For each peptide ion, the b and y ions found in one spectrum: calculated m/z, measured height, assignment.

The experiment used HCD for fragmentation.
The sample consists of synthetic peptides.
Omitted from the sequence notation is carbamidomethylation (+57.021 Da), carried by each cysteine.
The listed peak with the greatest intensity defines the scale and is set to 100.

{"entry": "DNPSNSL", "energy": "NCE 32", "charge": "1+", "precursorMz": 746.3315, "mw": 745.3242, "moz": [230.077, 327.130, 333.177, 414.162, 420.209, 517.262], "h": [46, 8, 7, 8, 7, 100], "assignment": ["b2", "b3", "y3", "b4", "y4", "y5"]}

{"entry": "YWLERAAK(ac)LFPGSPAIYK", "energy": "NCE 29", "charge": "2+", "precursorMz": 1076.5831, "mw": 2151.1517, "moz": [147.113, 310.176, 350.150, 423.260, 587.324, 591.350, 660.859, 678.382, 735.404, 748.378, 780.948, 832.456, 865.457, 890.452, 902.012, 921.999, 979.525, 1060.557, 1092.609, 1173.641, 1320.710, 1474.784, 1560.890, 1561.816, 1729.906, 1842.990], "h": [14, 63, 5, 15, 14, 47, 4, 3, 3, 4, 7, 72, 7, 9, 3, 2, 22, 20, 7, 33, 100, 6, 2, 25, 7, 9], "assignment": ["y1", "y2", "b2", "y3", "b9(2+)", "y5", "b10(2+)", "y6", "y7", "b5", "y14(2+)", "y8", "b15(2+)", "b7", "y16(2+)", "b16(2+)", "y9", "b8", "y10", "b9", "b10", "b12", "y14", "b13", "b15", "b16"]}

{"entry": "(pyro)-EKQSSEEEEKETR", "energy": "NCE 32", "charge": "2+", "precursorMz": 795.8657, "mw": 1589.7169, "moz": [175.119, 240.134, 276.167, 368.193, 405.209, 455.225, 525.241, 533.304, 542.257, 612.273, 658.286, 662.347, 671.299, 676.302, 791.389, 800.342, 920.432, 929.385, 1049.475, 1058.427, 1136.507, 1186.522, 1223.539, 1315.565, 1351.597], "h": [24, 52, 99, 42, 39, 28, 5, 44, 12, 10, 5, 40, 10, 27, 49, 5, 70, 9, 44, 9, 72, 7, 100, 12, 13], "assignment": ["y1", "b2", "y2", "b3", "y3", "b4", "y8(2+)", "y4", "b5", "y10(2+)", "b11(2+)", "y5", "b6", "y11(2+)", "y6", "b7", "y7", "b8", "y8", "b9", "y9", "b10", "y10", "b11", "y11"]}

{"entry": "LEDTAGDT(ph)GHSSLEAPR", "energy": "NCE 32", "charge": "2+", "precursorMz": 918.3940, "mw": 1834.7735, "moz": [175.119, 243.134, 272.172, 343.209, 358.161, 459.209, 472.251, 585.336, 653.775, 672.367, 689.293, 739.817, 759.400, 797.331, 896.458, 953.480, 1306.542], "h": [31, 40, 64, 98, 34, 23, 37, 41, 45, 34, 45, 58, 100, 39, 51, 88, 28], "assignment": ["y1", "b2", "y2", "y3", "b3", "b4", "y4", "y5", "y12(2+)", "y6", "y13(2+)", "y14(2+)", "y7", "y15(2+)", "y8", "y9", "y12"]}

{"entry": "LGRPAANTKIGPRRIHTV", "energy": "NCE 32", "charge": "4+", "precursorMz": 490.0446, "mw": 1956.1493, "moz": [118.086, 219.134, 248.156, 283.674, 327.214, 340.696, 356.193, 391.219, 426.598, 464.613, 468.280, 469.277, 488.292, 495.304, 496.967, 524.822, 544.322, 566.341, 580.348, 588.870, 596.355, 614.031, 615.362, 639.394, 680.384, 696.415, 731.934, 767.452, 781.432, 815.979], "h": [2, 5, 5, 7, 10, 5, 5, 2, 7, 5, 17, 2, 5, 21, 2, 74, 14, 31, 7, 48, 5, 5, 100, 45, 21, 24, 5, 5, 7, 7], "assignment": ["y1", "y2", "b5(2+)", "b6(2+)", "b3", "b7(2+)", "y3", "b8(2+)", "y11(3+)", "y12(3+)", "y8(2+)", "y4", "y13(3+)", "b5", "b14(3+)", "y9(2+)", "y15(3+)", "b6", "b16(3+)", "y10(2+)", "y16(3+)", "b17(3+)", "y17(3+)", "y11(2+)", "b7", "y12(2+)", "y13(2+)", "y14(2+)", "b8", "y15(2+)"]}

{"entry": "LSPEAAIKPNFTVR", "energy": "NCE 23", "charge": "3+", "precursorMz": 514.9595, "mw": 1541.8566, "moz": [201.123, 523.311, 558.830, 623.351, 671.878, 715.394], "h": [19, 10, 29, 14, 100, 14], "assignment": ["b2", "y9(2+)", "y10(2+)", "y11(2+)", "y12(2+)", "y13(2+)"]}